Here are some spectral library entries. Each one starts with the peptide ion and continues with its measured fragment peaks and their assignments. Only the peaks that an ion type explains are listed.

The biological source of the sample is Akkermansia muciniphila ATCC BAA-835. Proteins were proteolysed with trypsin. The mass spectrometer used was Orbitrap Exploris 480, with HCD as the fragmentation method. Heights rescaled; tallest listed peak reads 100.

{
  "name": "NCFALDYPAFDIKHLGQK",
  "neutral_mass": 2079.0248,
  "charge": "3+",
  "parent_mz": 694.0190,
  "Mz": [627.353, 120.081, 1253.698, 365.128, 218.059, 708.885, 190.064, 136.076, 129.102, 822.942, 766.399, 300.155, 582.338, 858.461, 1085.609, 938.543, 332.195, 1156.646, 436.164, 710.429, 348.101, 110.071, 219.113, 431.194, 445.277, 931.992, 191.118, 169.097, 543.308, 618.849, 157.133, 419.138, 618.352, 185.128, 229.119, 147.113],
  "RelativeIntensity": [100, 77, 65, 56, 50, 48, 48, 32, 29, 29, 28, 28, 26, 25, 21, 20, 18, 18, 16, 16, 15, 13, 13, 13, 11, 10, 10, 10, 10, 9, 8, 8, 7, 7, 7, 7],
  "assignment": ["y11++", "imm F", "y11", "b3", "b2", "y12++", "a2", "imm Y", "y1-H2O", "y14++", "y13++", "ALD internal", "y5", "y15++", "y9", "y8", "y3", "y10", "b4", "y6", "b3-NH3", "imm H", "FA internal", "PAFD internal", "y4", "y16++", "FA-CO internal", "PA internal", "y9++", "y11-H2O++ 13C", "AL-CO internal", "b4-NH3", "y11-H2O++", "AL internal", "LD internal", "y1"]
}
Conf.: 99%